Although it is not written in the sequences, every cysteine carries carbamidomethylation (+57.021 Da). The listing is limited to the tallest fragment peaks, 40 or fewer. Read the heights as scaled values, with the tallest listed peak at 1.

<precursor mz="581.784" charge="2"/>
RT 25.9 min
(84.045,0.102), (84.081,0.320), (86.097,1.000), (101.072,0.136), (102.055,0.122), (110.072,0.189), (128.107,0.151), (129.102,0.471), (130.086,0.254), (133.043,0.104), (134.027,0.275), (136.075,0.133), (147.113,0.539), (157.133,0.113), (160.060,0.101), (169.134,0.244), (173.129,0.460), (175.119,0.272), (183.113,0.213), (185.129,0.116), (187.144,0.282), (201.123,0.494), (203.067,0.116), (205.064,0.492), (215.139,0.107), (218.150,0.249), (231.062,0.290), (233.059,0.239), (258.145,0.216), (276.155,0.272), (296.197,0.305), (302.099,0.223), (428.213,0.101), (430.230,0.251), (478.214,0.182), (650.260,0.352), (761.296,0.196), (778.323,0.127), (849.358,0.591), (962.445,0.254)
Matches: {"VTIAQGDSDEK": "99%"}
PTMs: none
Elemental formula: C47H79N13O21
Intensity explained: 69%
Cleavages seen: 7 of 10
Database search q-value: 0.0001
From protein: Mitochondrial Ribosomal Protein, Small (mrps-22, Q9U3Q0)
Location: 287-297
Species: Caenorhabditis elegans
Neutral mass: 1161.553 Da
Ions assigned: 86.097 is immonium L/I, 849.358 is y8, 147.113 is y1, 201.123 is b2, 129.102 is y1-H2O, 173.129 is a2, 650.260 is y6, 84.081 is immonium K-NH3, 296.197 is b3-H2O, 187.144 is TI-CO internal, 276.155 is y2, 130.086 is y1-NH3, 962.445 is y9, 258.145 is y2-H2O, 183.113 is b2-H2O, 761.296 is y7-NH3, 478.214 is y4, 101.072 is immonium Q, 778.323 is y7, 102.055 is immonium E, 203.067 is DS internal, 185.129 is IA internal, 157.133 is IA-CO internal, 215.139 is TI internal, 84.045 is immonium E-H2O

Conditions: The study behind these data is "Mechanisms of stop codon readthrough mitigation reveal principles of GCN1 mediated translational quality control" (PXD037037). The study covers Caenorhabditis elegans and Homo sapiens. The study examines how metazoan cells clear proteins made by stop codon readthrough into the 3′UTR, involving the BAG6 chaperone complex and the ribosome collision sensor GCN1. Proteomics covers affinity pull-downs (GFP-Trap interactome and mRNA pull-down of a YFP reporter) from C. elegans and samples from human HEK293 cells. Digestion: trypsin. Fragmentation by HCD; spectra measured on Q Exactive HF.